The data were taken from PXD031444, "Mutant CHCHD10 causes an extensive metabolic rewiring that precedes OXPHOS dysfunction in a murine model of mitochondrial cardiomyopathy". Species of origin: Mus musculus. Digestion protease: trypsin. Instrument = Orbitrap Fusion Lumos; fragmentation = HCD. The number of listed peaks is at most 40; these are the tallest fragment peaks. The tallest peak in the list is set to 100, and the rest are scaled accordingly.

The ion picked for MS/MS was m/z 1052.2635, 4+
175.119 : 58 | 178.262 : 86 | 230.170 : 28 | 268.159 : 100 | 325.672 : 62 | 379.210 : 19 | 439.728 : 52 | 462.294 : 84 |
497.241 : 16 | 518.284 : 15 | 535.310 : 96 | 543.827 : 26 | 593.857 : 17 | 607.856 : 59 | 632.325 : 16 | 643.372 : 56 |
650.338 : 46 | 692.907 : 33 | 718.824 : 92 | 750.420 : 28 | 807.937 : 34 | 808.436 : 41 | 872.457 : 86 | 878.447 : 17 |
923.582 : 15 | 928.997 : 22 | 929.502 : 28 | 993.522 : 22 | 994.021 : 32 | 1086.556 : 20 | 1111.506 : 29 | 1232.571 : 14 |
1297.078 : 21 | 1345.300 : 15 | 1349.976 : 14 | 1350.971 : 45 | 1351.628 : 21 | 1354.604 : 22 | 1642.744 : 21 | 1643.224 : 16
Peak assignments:
175.119 y1+ +R
535.310 y4+ +GFR
268.159 y4++
650.338 y5+ +D
325.672 y5++
878.447 y7+ +ID
439.728 y7++
497.241 y8++ +D
718.824 y12++
923.582 b3+ +(+304.21)-K(+304.21)AD
462.294 b3++
543.827 b4++ +Y
607.856 b5++ +Q
643.372 b6++ +A
692.907 b7++ +V
750.420 b8++ +D
807.937 b9++ +D
872.457 b10++ +E
928.997 b11++ +I
993.522 b12++ +E
518.284 y4-NH3+
632.325 y5-H2O+
808.436 b9++ iso1
929.502 b11++ iso1
994.021 b12++ iso1
Assignment: (+304.21)-K(+304.21)ADYQAVDDEIEANIEEIDANEEDIDDGFRR [0.99]
Monoisotopic mass: 4205.0170 Da | Explained intensity: 75% | Bond coverage: 16 of 30 | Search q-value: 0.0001 | Observed mass: 4205.025 Da